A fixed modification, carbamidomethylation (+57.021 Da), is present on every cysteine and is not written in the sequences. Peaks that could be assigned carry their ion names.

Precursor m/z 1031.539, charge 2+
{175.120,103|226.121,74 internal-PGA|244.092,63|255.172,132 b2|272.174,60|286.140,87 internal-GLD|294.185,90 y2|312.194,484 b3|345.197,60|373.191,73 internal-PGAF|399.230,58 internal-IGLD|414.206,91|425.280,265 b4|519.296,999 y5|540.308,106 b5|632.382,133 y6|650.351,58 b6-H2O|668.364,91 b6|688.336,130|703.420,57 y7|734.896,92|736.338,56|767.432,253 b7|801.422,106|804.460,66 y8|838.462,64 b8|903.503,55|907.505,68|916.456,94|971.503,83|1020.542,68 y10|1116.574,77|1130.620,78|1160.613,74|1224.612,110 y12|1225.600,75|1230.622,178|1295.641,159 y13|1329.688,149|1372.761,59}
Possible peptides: {"(+27.99)-IIGLDQVAGM(+15.99)SETALPGAFK": "90%"}
Matched intensity: 66%
Bonds covered: 13 of 19
Neutral mass: 2061.063 Da
Order not shown by the fragments: I1-I2, G9-M10, S11-E12, P16-A18, F19-K20

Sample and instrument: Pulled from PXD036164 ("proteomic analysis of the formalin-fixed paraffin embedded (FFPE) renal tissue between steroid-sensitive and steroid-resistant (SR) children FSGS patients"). The sample material stems from Homo sapiens. Protease: trypsin. How were the spectra acquired? On Q Exactive HF, using HCD.